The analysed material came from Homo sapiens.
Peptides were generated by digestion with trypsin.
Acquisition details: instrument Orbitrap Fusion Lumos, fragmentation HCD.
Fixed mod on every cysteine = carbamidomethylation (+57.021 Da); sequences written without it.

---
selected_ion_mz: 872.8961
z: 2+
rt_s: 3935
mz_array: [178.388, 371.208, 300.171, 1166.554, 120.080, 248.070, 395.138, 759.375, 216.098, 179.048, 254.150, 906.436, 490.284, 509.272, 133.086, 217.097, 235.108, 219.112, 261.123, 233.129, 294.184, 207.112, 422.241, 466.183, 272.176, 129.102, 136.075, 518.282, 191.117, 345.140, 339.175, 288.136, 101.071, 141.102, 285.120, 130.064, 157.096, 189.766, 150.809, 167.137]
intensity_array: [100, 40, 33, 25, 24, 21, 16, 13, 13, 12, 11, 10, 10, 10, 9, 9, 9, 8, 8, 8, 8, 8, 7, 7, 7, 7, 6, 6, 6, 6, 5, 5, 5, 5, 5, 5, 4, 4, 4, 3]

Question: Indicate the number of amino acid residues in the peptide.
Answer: 15 amino acid residues.

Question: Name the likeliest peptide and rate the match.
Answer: FSSQEPYFSYSGAFK (99%)

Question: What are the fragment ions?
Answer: 294.184: y2; 422.241: y4; 509.272: y5; 759.375: y7; 906.436: y8; 1166.554: y10; 235.108: b2; 129.102: y1-H2O; 217.097: b2-H2O; 207.112: a2; 216.098: internal-SGA; 345.140: internal-SQE; 101.071: immonium Q; 120.080: immonium F; 136.075: immonium Y